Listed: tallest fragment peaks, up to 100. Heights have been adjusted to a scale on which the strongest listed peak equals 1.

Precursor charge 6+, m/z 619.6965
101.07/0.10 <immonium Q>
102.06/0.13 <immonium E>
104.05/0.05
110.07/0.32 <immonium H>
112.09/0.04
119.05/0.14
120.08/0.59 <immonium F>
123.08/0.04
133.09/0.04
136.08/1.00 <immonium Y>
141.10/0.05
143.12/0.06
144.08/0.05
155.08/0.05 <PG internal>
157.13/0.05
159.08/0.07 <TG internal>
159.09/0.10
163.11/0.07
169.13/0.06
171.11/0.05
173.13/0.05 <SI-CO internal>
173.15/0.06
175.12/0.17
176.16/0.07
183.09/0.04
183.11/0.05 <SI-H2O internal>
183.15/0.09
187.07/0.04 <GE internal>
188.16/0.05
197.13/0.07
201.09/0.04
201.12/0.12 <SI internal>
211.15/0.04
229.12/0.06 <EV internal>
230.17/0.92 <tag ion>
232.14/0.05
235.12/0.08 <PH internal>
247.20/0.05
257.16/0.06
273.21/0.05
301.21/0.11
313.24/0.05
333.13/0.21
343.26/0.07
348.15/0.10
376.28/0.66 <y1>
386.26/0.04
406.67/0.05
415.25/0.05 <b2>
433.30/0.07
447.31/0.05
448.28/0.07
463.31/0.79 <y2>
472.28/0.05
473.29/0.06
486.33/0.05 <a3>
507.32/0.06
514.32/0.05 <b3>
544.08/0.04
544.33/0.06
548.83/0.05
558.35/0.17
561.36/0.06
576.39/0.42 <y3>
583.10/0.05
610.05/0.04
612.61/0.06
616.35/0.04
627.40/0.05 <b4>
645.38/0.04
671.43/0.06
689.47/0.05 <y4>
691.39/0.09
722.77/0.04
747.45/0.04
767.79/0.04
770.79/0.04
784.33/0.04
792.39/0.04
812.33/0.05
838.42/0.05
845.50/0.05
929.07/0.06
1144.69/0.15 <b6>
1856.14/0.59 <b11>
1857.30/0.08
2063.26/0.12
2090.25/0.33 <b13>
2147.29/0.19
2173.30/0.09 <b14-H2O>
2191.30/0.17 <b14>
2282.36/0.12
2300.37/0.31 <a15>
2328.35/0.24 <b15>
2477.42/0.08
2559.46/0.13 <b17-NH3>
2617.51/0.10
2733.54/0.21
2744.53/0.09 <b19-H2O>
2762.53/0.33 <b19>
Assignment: (tmt)-GQVLC(cam)K(tmt)PGSIK(tmt)PHTHFTGEVYILSK(tmt)
Assignment confidence: 0.99
Close rivals: none found
PTMs: a TMT 6/10/11-plex tag on the N-terminus, carbamidomethylation on C5, a TMT 6/10/11-plex tag on K6, a TMT 6/10/11-plex tag on K11 and a TMT 6/10/11-plex tag on K25; Formula: C159[13C]16H282N38[15N]4O43S; Error: +1.2 ppm; Intensity explained: 63%; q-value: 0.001; Source protein: Elongation factor Tu (tuf1, Q0K5Z9); Residues: 292-316; Precursor neutral mass: 3712.135 Da

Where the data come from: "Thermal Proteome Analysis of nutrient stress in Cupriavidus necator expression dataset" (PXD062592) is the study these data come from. The sample analysed here came from Cupriavidus necator H16. Recorded for this sample: strain: H16; material: cells. Proteolysis: trypsin. MS/MS acquired on Q Exactive. Fragment peaks have been charge-reduced to 1+ wherever their charge could be determined.